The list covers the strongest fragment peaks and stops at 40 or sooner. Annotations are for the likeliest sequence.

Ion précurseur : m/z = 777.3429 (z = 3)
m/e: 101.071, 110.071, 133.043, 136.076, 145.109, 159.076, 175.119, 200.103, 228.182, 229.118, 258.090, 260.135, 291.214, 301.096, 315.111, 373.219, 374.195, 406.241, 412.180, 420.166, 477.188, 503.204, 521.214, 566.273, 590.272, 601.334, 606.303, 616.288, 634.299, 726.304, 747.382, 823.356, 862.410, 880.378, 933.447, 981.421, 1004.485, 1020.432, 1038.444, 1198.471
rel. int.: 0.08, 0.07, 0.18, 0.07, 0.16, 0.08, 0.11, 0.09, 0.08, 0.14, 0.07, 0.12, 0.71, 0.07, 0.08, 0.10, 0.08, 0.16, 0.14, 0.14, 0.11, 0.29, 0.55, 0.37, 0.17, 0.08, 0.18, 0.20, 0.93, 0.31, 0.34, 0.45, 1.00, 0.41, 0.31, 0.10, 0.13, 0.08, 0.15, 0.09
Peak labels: b6 = 862.410; b4 = 634.299; y1 = 291.214; b3 = 521.214; y5 = 823.356; y6 = 880.378; y3 = 566.273; b5 = 747.382; y4 = 726.304; b7 = 933.447; b3-H2O = 503.204; b4-H2O = 616.288; imm C(cam) = 133.043; a4 = 606.303; tag ion = 145.109; y2 = 406.241; y8 = 1038.444; b2 = 420.166; int ID = 229.118; y5++ = 412.180; b8 = 1004.485; b1 = 260.135; y7 = 981.421; int AQ = 200.103; y9 = 1198.471; int GPC[+57.0215] = 315.111; imm Q = 101.071; y8-H2O = 1020.432; int GT = 159.076; int PC[+57.0215] = 258.090
Matches:
1) [+144.1021]-DC[+57.0215]TLIDAAQC[+57.0215]GTGPC[+57.0215]C[+57.0215]DK[+144.1021]	99%
Modified residues: an iTRAQ 4-plex tag on the N-terminus, carbamidomethylation on C2, carbamidomethylation on C10, carbamidomethylation on C15, carbamidomethylation on C16 and an iTRAQ 4-plex tag on K18; Formula: C86[13C]6H152N26[15N]2O34S4; Theoretical neutral mass: 2329.0051 Da; Error: +0.8 ppm; Explained intensity: 90%; Backbone bonds with an ion: 17 of 17; Source protein: A disintegrin and metallopeptidase domain 3 (Adam3, F8VQ03); Position in protein: 427-444

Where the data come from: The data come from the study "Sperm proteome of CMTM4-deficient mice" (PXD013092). The sample under study is from Mus musculus. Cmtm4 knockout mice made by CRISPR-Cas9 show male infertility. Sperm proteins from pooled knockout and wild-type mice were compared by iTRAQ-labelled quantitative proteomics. Sample details: material: sperm; itraq mix: Cmtm4 knockout and wild type. The peptides come from proteins digested with trypsin. Note that the instrument was Q Exactive.